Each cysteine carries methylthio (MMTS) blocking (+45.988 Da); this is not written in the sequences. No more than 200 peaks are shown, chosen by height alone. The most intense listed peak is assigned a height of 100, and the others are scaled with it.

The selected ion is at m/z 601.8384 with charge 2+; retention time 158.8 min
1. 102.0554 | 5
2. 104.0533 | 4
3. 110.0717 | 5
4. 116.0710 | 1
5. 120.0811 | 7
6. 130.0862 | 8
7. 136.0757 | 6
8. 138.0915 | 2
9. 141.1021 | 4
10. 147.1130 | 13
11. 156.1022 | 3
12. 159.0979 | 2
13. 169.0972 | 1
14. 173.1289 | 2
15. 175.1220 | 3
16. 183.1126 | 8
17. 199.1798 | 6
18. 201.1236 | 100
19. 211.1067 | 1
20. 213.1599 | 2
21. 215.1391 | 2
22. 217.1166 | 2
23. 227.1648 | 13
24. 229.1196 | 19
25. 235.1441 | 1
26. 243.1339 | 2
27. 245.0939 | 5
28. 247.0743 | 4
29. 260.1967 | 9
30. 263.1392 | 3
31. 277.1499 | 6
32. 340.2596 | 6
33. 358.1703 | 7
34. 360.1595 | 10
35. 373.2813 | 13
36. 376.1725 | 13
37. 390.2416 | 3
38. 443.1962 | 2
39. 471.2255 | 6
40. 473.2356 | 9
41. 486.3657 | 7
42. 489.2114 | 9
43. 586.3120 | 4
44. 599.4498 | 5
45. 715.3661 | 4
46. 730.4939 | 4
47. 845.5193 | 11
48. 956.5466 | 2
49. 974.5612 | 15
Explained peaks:
* 102.0554 = E immonium
* 104.0533 = M immonium
* 130.0862 = y1-NH3
* 147.1130 = y1
* 201.1236 = a2
* 211.1067 = b2-H2O
* 215.1391 = int LE-CO
* 229.1196 = b2
* 243.1339 = int LE
* 247.0743 = int DM
* 260.1967 = y2
* 340.2596 = int LIL
* 360.1595 = int DML
* 373.2813 = y3
* 486.3657 = y4
* 599.4498 = y5
* 730.4939 = y6
* 845.5193 = y7
* 956.5466 = y8-H2O
* 974.5612 = y8
Possible identities:
- DLEDMLILIK	very high, 99%
Chemical formula: C54H95N11O17S
Matched intensity: 63%
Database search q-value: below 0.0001
Species: Gallus gallus
Order taken from the database: D1-L2

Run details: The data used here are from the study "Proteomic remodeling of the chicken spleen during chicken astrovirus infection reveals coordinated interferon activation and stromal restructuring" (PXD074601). Organism of origin: Gallus gallus. Sample conditions: strain: specific-pathogen-free White Leghorn; material: spleen; time: 4 days post-infection. Proteins were proteolysed with trypsin. Run on Q Exactive.